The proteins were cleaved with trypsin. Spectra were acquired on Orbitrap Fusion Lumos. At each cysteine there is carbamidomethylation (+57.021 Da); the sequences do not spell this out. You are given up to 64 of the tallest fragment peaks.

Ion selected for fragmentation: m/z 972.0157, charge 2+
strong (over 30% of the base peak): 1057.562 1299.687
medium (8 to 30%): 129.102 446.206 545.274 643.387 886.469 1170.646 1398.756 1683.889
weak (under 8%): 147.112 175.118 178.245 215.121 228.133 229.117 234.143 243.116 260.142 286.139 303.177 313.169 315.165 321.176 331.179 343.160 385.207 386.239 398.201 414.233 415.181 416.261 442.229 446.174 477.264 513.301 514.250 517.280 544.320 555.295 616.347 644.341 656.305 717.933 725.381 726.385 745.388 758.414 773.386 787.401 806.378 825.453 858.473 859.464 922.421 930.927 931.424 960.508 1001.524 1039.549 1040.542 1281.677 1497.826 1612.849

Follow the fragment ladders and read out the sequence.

The precursor ion at m/z 972.0157 carries charge 2+, so its neutral mass is 1942.017 Da.

The y-ion series, read from the C-terminus, with a start of 19.018 (water plus a proton):
y1 175.118: +156.100 = R
y ion 303.177: +128.059 = a gap that could be Q, or A + G
y ion 416.261: +113.084 = L/I
y ion 544.320: +128.059 = Q
y ion 643.387: +99.067 = V
y ion 758.414: +115.027 = D
y ion 859.464: +101.050 = T
y ion 960.508: +101.044 = T
y ion 1057.562: +97.054 = P
y ion 1170.646: +113.084 = L/I
y ion 1299.687: +129.041 = E
y ion 1398.756: +99.069 = V
y ion 1497.826: +99.070 = V
y ion 1612.849: +115.023 = D
y ion 1683.889: +71.040 = A
From the last y ion to the whole peptide (MH+): 259.14 = a gap that could be K + M

b series, reading in from the N-terminus, initial value a proton (1.007):
b2 260.142: +259.135 = a gap that could be K + M
b3 331.179: +71.037 = A
b4 446.206: +115.027 = D
b5 545.274: +99.068 = V
b6 644.341: +99.067 = V
b7 773.386: +129.045 = E
b8 886.469: +113.083 = L/I

Reading, N- to C-terminus: <259.135>ADVVELPTTDVQL<128.059>R (unresolved stretches are given as masses). Leu and Ile weigh the same, so both are written L.

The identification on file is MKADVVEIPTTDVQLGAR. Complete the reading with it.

- MK: calculated 259.135, observed 259.135
- GA: calculated 128.059, observed 128.059
The peptide's calculated mass is 1942.019 Da.

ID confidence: confident
Matched peaks: y1 at 175.118 | int VQ at 228.133 | int VE at 229.117 | b2-NH3 at 243.116 | b2 at 260.142 | int ADV at 286.139 | y3 at 303.177 | b3-H2O at 313.169 | int KAD at 315.165 | b3 at 331.179 | int DVQ at 343.160 | int ADVV at 385.207 | int KADV at 414.233 | int PTTD at 415.181 | y4 at 416.261 | b4 at 446.206 | int PTTDV at 514.250 | a5 at 517.280 | y5 at 544.320 | b5 at 545.274 | a6 at 616.347 | y6 at 643.387 | b6 at 644.341 | a7 at 745.388 | y7 at 758.414 | b7 at 773.386 | a8 at 858.473 | y8 at 859.464 | b8 at 886.469 | y9 at 960.508 | y10-H2O at 1039.549 | y10-NH3 at 1040.542 | y10 at 1057.562 | y11 at 1170.646 | y12-H2O at 1281.677 | y12 at 1299.687 | y13 at 1398.756 | y14 at 1497.826 | y15 at 1612.849 | y16 at 1683.889